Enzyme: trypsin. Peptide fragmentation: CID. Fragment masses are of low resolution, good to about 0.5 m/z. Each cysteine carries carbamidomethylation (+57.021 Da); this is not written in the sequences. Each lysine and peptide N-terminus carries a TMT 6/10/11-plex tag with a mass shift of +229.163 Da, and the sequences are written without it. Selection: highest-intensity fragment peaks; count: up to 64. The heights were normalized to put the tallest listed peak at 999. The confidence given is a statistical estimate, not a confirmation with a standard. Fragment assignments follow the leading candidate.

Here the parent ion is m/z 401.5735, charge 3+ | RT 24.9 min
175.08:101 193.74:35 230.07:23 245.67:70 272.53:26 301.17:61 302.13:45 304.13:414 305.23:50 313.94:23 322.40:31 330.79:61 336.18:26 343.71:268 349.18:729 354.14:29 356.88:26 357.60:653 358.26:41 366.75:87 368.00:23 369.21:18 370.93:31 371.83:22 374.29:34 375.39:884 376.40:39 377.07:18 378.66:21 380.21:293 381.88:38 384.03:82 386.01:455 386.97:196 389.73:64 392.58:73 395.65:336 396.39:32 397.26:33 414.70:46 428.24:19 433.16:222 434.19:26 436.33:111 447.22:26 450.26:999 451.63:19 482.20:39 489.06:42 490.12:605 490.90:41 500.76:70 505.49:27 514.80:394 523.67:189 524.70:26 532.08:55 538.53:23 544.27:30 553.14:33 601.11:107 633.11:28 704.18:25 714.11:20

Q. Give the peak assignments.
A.
* 175.08 = y1
* 304.13 = y2
* 433.16 = y3
* 704.18 = y6
* 386.01 = b5^2
* 450.26 = b6^2
* 514.80 = b7^2
* 343.71 = y6-H2O^2
* 358.26 = a1
* 395.65 = precursor-H2O^3
* 434.19 = y3 M+1

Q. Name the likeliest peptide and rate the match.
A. RLATVEER (0.99)

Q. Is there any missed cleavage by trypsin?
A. 1, C-terminal to R1.